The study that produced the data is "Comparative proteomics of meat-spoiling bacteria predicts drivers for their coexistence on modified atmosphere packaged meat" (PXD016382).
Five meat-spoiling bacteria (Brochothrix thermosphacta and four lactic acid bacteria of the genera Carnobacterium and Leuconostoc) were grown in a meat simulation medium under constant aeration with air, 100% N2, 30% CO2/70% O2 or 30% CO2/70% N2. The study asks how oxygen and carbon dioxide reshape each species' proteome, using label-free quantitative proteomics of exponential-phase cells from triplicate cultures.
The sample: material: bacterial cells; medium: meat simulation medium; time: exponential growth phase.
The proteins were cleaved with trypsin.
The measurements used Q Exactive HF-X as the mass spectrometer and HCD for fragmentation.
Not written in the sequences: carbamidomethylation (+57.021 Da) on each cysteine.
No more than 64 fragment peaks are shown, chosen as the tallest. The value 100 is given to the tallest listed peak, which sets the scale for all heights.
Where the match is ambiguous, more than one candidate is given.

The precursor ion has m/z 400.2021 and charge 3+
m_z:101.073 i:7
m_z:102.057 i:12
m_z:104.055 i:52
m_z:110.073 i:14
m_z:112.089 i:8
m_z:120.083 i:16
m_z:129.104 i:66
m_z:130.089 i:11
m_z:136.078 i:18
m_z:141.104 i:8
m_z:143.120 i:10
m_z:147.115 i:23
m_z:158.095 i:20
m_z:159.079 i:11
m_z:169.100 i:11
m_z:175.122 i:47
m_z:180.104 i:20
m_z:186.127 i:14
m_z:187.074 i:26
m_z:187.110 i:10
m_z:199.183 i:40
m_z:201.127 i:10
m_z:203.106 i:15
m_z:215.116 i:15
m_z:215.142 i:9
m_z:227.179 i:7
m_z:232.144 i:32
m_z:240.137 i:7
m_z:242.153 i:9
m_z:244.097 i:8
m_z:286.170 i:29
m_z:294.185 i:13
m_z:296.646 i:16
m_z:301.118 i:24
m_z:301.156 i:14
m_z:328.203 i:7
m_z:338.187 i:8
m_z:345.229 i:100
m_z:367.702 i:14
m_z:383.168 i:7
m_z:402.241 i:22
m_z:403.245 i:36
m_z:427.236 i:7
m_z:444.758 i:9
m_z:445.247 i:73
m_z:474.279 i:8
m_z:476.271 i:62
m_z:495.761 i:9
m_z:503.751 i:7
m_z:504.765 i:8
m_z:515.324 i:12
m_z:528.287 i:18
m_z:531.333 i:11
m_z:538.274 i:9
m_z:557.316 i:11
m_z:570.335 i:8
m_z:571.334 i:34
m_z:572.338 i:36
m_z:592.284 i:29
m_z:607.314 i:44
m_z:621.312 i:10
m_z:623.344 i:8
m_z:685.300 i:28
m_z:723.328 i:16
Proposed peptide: KTSGAM(+15.99)MMLGR, high, 99%
Modifications: oxidation on M6
Elemental formula: C47H87N15O15S3
Theoretical neutral mass: 1197.5668 Da
Error: +14.7 ppm
Share of listed intensity explained: 42%
Backbone bonds with an ion: 6 of 10
From protein: Phosphate acetyltransferase (pta, A0A1D2L2U4)
Protein's organism: Brochothrix thermosphacta
Assignments:
m_z:101.073 i:7 assignment:n/a
m_z:102.057 i:12 assignment:n/a
m_z:104.055 i:52 assignment:immonium M
m_z:110.073 i:14 assignment:n/a
m_z:112.089 i:8 assignment:immonium R-NH3
m_z:120.083 i:16 assignment:n/a
m_z:129.104 i:66 assignment:n/a
m_z:130.089 i:11 assignment:n/a
m_z:136.078 i:18 assignment:n/a
m_z:141.104 i:8 assignment:n/a
m_z:143.120 i:10 assignment:n/a
m_z:147.115 i:23 assignment:n/a
m_z:158.095 i:20 assignment:y1-NH3
m_z:159.079 i:11 assignment:n/a
m_z:169.100 i:11 assignment:n/a
m_z:175.122 i:47 assignment:y1
m_z:180.104 i:20 assignment:n/a
m_z:186.127 i:14 assignment:n/a
m_z:187.074 i:26 assignment:n/a
m_z:187.110 i:10 assignment:n/a
m_z:199.183 i:40 assignment:n/a
m_z:201.127 i:10 assignment:n/a
m_z:203.106 i:15 assignment:n/a
m_z:215.116 i:15 assignment:y2-NH3
m_z:215.142 i:9 assignment:n/a
m_z:227.179 i:7 assignment:n/a
m_z:232.144 i:32 assignment:y2
m_z:240.137 i:7 assignment:n/a
m_z:242.153 i:9 assignment:n/a
m_z:244.097 i:8 assignment:n/a
m_z:286.170 i:29 assignment:n/a
m_z:294.185 i:13 assignment:n/a
m_z:296.646 i:16 assignment:b6²⁺
m_z:301.118 i:24 assignment:n/a
m_z:301.156 i:14 assignment:n/a
m_z:328.203 i:7 assignment:y3-NH3
m_z:338.187 i:8 assignment:n/a
m_z:345.229 i:100 assignment:y3
m_z:367.702 i:14 assignment:n/a
m_z:383.168 i:7 assignment:n/a
m_z:402.241 i:22 assignment:n/a
m_z:403.245 i:36 assignment:n/a
m_z:427.236 i:7 assignment:b5-H2O
m_z:444.758 i:9 assignment:n/a
m_z:445.247 i:73 assignment:b5
m_z:474.279 i:8 assignment:n/a
m_z:476.271 i:62 assignment:y4
m_z:495.761 i:9 assignment:n/a
m_z:503.751 i:7 assignment:n/a
m_z:504.765 i:8 assignment:n/a
m_z:515.324 i:12 assignment:n/a
m_z:528.287 i:18 assignment:b6-CH4SO
m_z:531.333 i:11 assignment:n/a
m_z:538.274 i:9 assignment:n/a
m_z:557.316 i:11 assignment:n/a
m_z:570.335 i:8 assignment:n/a
m_z:571.334 i:34 assignment:n/a
m_z:572.338 i:36 assignment:n/a
m_z:592.284 i:29 assignment:b6
m_z:607.314 i:44 assignment:y5
m_z:621.312 i:10 assignment:n/a
m_z:623.344 i:8 assignment:n/a
m_z:685.300 i:28 assignment:n/a
m_z:723.328 i:16 assignment:b7